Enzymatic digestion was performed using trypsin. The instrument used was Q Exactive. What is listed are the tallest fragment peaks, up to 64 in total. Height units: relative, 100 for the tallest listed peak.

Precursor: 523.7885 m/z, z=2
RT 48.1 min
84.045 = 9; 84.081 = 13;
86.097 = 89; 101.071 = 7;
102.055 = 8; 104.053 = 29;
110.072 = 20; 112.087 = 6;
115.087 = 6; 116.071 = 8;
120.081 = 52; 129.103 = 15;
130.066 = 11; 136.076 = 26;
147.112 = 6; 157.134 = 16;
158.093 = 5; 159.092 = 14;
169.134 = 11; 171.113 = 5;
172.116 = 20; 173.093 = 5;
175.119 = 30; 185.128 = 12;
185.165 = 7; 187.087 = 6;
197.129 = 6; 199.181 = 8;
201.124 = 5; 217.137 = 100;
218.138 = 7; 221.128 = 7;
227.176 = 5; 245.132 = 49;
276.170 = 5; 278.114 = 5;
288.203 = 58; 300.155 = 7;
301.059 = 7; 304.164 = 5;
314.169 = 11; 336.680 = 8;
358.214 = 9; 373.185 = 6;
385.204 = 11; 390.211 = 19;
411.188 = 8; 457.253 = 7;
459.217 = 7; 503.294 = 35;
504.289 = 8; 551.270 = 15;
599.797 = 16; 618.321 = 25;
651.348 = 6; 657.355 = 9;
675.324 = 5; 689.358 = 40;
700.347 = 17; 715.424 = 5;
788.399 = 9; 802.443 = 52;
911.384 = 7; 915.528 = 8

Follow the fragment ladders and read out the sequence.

Neutral mass 1045.562 Da (precursor m/z 523.7885, 2+).

From a start of water plus a proton (19.018), the y ions read from the C-terminal end:
y1 175.119: +156.101 = R
y 390.211: +215.092 = a mass that would fit N + T, or Q + S
y 503.294: +113.083 = L/I
y 618.321: +115.027 = D
y 689.358: +71.037 = A
y 802.443: +113.085 = L/I
y 915.528: +113.085 = L/I
Last y ion to whole peptide (MH+): 131.04 = M

Reading from the N-terminal end, the b series starts at a proton (1.007):
b2 245.132: +244.125 = a mass that would fit F + P, or L/I + M
b3 358.214: +113.082 = L/I

Result: MLLADL(215.092 Da)R, incomplete where a mass is shown. Any L could be I.

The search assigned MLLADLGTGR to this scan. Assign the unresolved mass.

215.092 Da is GTG, whose residues add up to 215.091.
Calculated mass 1045.559 Da; observed 1045.562 Da.

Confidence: confident
Ions assigned: 217.137 [a2]; 86.097 [imm. L/I]; 802.443 [y8]; 245.132 [b2]; 689.358 [y7]; 503.294 [y5]; 175.119 [y1]; 104.053 [imm. M]; 618.321 [y6]; 390.211 [y4]; 157.134 [int. LA-CO]; 185.128 [int. LA]; 358.214 [b3]; 915.528 [y9]; 199.181 [int. LL-CO]; 300.155 [int. LAD]; 112.087 [imm. R-NH3]; 373.185 [y4-NH3]; 158.093 [y1-NH3]; 171.113 [int. LG]; 227.176 [int. LL]